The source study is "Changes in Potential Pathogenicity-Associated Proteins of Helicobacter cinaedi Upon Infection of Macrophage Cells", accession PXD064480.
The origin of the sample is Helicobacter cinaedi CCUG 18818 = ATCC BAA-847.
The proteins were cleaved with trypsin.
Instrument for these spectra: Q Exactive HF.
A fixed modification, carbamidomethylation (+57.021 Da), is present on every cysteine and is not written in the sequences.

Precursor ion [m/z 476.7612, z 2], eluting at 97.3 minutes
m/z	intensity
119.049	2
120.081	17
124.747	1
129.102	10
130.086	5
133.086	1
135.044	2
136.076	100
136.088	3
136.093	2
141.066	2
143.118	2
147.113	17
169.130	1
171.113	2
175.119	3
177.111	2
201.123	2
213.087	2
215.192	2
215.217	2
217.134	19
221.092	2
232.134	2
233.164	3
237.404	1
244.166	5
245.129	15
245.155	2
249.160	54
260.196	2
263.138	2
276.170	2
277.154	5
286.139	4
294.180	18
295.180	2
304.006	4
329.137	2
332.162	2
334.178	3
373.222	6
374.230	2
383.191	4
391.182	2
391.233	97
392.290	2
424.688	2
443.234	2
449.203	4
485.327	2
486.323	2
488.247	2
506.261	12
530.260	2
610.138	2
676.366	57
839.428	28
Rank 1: LYGLDPFK
Est. probability: 99%
Mods: none | Elemental formula: C47H69N9O12 | Theoretical neutral mass: 951.5066 Da | Mass error: +1.3 ppm | Matched intensity: 88% | Neutral mass: 951.508 Da | Order taken from the database: none
Fragment annotation:
119.049	2	n/a
120.081	17	imm(F)
124.747	1	n/a
129.102	10	y1-H2O+
130.086	5	y1-NH3+
133.086	1	n/a
135.044	2	n/a
136.076	100	imm(Y)
136.088	3	n/a
136.093	2	n/a
141.066	2	n/a
143.118	2	int(GL-CO)
147.113	17	y1+
169.130	1	n/a
171.113	2	int(GL)
175.119	3	n/a
177.111	2	n/a
201.123	2	n/a
213.087	2	int(DP)
215.192	2	n/a
215.217	2	n/a
217.134	19	int(PF-CO)
221.092	2	int(YG)
232.134	2	n/a
233.164	3	n/a
237.404	1	n/a
244.166	5	n/a
245.129	15	int(PF)
245.155	2	n/a
249.160	54	a2+
260.196	2	n/a
263.138	2	n/a
276.170	2	y2-H2O+
277.154	5	b2+
286.139	4	int(GLD)
294.180	18	y2+
295.180	2	n/a
304.006	4	n/a
329.137	2	n/a
332.162	2	n/a
334.178	3	b3+
373.222	6	y3-H2O+
374.230	2	n/a
383.191	4	int(GLDP)
391.182	2	n/a
391.233	97	y3+
392.290	2	n/a
424.688	2	n/a
443.234	2	n/a
449.203	4	int(YGLD)
485.327	2	n/a
486.323	2	n/a
488.247	2	y4-H2O+
506.261	12	y4+
530.260	2	n/a
610.138	2	n/a
676.366	57	y6+
839.428	28	y7+